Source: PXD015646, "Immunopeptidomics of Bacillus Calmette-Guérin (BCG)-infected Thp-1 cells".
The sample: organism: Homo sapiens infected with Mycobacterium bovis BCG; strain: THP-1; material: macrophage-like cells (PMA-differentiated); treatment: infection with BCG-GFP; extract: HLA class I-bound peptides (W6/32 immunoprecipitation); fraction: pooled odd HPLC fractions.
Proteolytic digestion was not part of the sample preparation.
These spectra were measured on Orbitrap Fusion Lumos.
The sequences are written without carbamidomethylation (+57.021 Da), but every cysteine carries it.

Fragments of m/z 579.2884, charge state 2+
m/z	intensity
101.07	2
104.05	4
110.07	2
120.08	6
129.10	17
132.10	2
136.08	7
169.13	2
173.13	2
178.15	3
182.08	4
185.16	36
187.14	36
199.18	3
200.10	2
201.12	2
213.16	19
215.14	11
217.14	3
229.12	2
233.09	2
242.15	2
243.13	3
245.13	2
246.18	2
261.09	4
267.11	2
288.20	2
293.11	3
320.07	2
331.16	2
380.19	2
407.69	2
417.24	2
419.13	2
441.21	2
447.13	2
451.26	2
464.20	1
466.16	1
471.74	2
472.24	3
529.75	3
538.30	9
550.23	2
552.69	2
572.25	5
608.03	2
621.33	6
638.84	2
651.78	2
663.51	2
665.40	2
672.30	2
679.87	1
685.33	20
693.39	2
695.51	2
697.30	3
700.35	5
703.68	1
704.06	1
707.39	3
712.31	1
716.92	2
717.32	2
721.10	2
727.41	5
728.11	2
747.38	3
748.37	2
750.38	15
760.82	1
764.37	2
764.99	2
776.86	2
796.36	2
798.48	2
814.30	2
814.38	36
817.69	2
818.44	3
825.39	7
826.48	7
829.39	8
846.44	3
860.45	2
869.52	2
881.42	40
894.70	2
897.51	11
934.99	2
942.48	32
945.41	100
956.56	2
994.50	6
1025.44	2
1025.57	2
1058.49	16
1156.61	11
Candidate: VLMEM[Oxidation]SYRL
Assignment confidence: 99%
Not ruled out: none found
PTMs: oxidation on M5
Molecular formula: C50H84N12O15S2
Bond coverage: 8 of 8
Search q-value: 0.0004
Precursor neutral mass: 1156.562 Da
Peaks accounted for:
m/z 945.41: y(7)
m/z 881.42: y(7)-CH4SO
m/z 185.16: a(2)
m/z 814.38: y(6)
m/z 685.33: y(5)
m/z 213.16: b(2)
m/z 1058.49: y(8)
m/z 750.38: y(6)-CH4SO
m/z 538.30: y(4)
m/z 136.08: immonium Y
m/z 994.50: y(8)-CH4SO
m/z 621.33: y(5)-CH4SO
m/z 104.05: immonium M
m/z 261.09: int ME
m/z 217.14: int LM-CO
m/z 529.75: y(8) 2+
m/z 796.36: y(6)-H2O
m/z 288.20: y(2)
m/z 233.09: int ME-CO
m/z 132.10: y(1)
m/z 245.13: int LM
m/z 451.26: y(3)
m/z 407.69: y(6) 2+
m/z 464.20: y(7)-H2O 2+